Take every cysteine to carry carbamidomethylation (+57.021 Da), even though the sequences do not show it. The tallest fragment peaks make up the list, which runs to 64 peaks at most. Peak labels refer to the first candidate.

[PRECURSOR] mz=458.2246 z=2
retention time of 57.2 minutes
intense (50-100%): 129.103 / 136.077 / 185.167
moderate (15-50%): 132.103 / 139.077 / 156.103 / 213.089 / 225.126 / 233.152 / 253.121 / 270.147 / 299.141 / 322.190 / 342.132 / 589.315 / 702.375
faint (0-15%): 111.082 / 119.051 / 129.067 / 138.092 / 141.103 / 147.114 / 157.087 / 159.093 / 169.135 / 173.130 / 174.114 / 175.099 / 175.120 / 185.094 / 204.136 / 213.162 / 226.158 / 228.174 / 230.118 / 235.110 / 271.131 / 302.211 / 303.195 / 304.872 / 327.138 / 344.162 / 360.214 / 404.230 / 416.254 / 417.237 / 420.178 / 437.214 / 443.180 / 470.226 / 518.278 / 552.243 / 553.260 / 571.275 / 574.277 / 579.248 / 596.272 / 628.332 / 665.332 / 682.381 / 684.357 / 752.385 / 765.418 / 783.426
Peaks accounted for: 147.11 [y(1) +K]; 404.23 [y(3) +WA]; 518.28 [y(4) +N]; 589.32 [y(5) +A]; 752.39 [y(6) +Y]; 327.14 [b(2) +YY]; 129.10 [y(1)-H2O]; 299.14 [a(2)]; 136.08 [imm Y]; 159.09 [imm W]
Peptide matches:
1) YYANWAK (confidence 75%)
Observed mass: 914.435 Da

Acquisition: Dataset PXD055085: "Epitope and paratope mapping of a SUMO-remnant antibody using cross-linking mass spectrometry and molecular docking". Sample species: Oryctolagus sp. 'Rabbit_OD'. The sample: material: purified SUMO-remnant antibody; treatment: cross-linked with NQTGG peptide (DSS). enzyme=trypsin.